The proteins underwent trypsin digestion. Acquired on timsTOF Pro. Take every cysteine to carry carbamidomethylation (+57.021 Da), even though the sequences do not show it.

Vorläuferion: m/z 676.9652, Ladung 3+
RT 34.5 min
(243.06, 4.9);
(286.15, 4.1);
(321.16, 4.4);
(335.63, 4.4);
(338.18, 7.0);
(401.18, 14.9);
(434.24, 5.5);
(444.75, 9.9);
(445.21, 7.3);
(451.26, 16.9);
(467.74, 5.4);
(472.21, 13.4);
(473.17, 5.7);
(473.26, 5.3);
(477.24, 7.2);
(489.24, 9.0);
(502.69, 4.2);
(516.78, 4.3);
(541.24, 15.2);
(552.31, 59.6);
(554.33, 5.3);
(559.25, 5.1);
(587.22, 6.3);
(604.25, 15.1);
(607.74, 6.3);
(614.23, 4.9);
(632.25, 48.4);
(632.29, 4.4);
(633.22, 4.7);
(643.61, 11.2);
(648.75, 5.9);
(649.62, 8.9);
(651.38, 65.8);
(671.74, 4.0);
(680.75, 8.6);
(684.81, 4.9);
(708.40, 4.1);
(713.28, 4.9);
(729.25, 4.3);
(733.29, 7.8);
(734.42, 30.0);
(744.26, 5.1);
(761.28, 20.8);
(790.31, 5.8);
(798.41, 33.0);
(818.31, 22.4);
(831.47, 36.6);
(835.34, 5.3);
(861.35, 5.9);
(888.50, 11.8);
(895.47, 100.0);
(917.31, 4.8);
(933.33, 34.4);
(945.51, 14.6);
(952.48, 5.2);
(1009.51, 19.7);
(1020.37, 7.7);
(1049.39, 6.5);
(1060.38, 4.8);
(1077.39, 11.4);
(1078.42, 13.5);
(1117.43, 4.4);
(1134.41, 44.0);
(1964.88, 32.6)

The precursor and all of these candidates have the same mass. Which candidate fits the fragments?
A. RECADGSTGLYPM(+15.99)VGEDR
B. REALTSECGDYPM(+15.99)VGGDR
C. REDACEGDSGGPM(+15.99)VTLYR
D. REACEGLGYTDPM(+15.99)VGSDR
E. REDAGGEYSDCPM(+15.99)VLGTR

C, that is, REDACEGDSGGPM(+15.99)VTLYR. Matching b and y ions: 2 for A, 1 for B, 18 for C, 1 for D and 3 for E.

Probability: 0.99
Annotated peaks: y2 at 338.18; y3 at 451.26; y4 at 552.31; y5 at 651.38; y6 at 798.41; y7 at 895.47; y8 at 952.48; y9 at 1009.51; b2 at 286.15; b3 at 401.18; b4 at 472.21; b5 at 632.25; b6 at 761.28; b7 at 818.31; b8 at 933.33; b9 at 1020.37; b10 at 1077.39; b11 at 1134.41; y2-17 at 321.16; y3-17 at 434.24; y6-64 at 734.42; y7-64 at 831.47; y8-64 at 888.50; y8-18^2 at 467.74; y9-64 at 945.51; b5-18 at 614.23; b6-17 at 744.26; b10-17 at 1060.38; b13-18^2 at 680.75; a5 at 604.25; a6 at 733.29; a7 at 790.31; a10 at 1049.39; PM(+15.99)VT internal at 445.21